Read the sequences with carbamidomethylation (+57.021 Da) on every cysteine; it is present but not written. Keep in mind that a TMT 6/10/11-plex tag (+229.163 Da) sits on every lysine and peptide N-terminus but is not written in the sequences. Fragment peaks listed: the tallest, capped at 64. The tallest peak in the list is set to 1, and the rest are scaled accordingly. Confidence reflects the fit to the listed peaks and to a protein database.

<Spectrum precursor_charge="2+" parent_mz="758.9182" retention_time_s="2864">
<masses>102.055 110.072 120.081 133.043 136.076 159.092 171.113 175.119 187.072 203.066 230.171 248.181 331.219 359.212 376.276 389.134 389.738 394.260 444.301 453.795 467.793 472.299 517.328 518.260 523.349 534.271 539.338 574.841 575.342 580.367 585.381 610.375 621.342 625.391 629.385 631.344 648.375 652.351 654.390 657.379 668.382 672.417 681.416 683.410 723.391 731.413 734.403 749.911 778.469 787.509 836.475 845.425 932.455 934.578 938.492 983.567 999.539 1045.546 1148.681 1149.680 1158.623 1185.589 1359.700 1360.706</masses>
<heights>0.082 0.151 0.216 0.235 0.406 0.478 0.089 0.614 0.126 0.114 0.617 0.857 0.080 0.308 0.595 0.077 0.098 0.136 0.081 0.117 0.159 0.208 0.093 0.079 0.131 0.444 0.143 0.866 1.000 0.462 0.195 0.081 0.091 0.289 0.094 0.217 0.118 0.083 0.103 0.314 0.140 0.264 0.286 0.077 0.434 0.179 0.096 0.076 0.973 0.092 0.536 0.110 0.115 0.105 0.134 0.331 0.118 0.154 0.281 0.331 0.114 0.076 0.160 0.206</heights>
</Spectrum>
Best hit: EILSPVDIMDR, probability 0.99
Modified residues: only the fixed ones | Molecular formula: C63[13C]4H114N15[15N]O21S | Precursor error: +3.2 ppm | Explained intensity: 24% | Bond coverage: 6 of 10 | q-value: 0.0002 | Observed mass: 1515.822 Da | Residues the ladder does not order: P5-D7, I8-D10
Fragment assignments: Imm-E 102.055; y1 175.119; tag ion 230.171; a1 331.219; b1 359.212; a2 444.301; b2 472.299; y4 534.271; b3 585.381; b4 672.417; precursor-H2O 2+ 749.911; y7 845.425; y8 932.455; b7 983.567; y9 1045.546; y10 1158.623

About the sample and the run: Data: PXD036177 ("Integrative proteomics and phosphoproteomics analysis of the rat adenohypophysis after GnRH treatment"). Organism of origin: Rattus norvegicus. The sample: material: adenohypophysis; multiplexed conditions: negative control and GnRH (gonadorelin) treated. Proteolytic enzyme: trypsin. Mass spectrometer Q Exactive HF, fragmentation HCD.